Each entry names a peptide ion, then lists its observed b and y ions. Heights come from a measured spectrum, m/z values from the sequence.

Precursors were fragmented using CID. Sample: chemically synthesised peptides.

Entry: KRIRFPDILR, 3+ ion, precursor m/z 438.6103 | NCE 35
    175.119  30 = y1
    199.647  2 = b3++
    201.147  3 = y3++
    258.661  1 = y4++
    277.698  14 = b4++
    285.203  6 = b2
    288.203  8 = y2
    307.187  11 = y5++
    351.232  13 = b5++
    380.721  5 = y6++
    398.287  2 = b3
    399.758  8 = b6++
    401.287  79 = y3
    457.272  100 = b7++
    458.772  4 = y7++
    513.814  20 = b8++
    515.314  30 = y8++
    516.314  16 = y4
    554.389  3 = b4
    570.356  51 = b9++
    593.364  5 = y9++
    613.367  30 = y5
    701.457  3 = b5
    760.435  6 = y6

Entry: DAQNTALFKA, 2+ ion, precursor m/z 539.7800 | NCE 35
    187.071  5 = b2
    218.150  51 = y2
    315.130  6 = b3
    365.218  39 = y3
    429.173  8 = b4
    446.748  36 = y8++
    478.302  25 = y4
    482.267  7 = y9++
    495.256  85 = b9++
    530.221  86 = b5
    549.340  11 = y5
    601.258  21 = b6
    650.387  11 = y6
    714.342  29 = b7
    764.430  28 = y7
    861.410  100 = b8
    892.489  9 = y8
    989.505  1 = b9

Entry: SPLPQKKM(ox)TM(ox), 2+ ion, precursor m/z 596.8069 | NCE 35
    185.092  5 = b2
    298.176  21 = b3
    448.222  100 = y7++
    504.764  79 = y8++
    514.284  26 = b9++
    542.231  11 = y4
    553.291  11 = y9++
    651.382  5 = b6
    779.477  5 = b7
    895.438  84 = y7

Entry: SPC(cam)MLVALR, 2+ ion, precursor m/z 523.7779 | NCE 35
    175.119  10 = y1
    185.092  15 = b2
    229.658  1 = y4++
    288.203  16 = y2
    345.123  13 = b3
    359.240  47 = y3
    431.736  100 = y7++
    458.309  62 = y4
    476.163  23 = b4
    480.262  48 = y8++
    571.393  71 = y5
    589.247  27 = b5
    688.316  26 = b6
    702.433  48 = y6
    759.353  13 = b7
    862.464  62 = y7
    872.437  11 = b8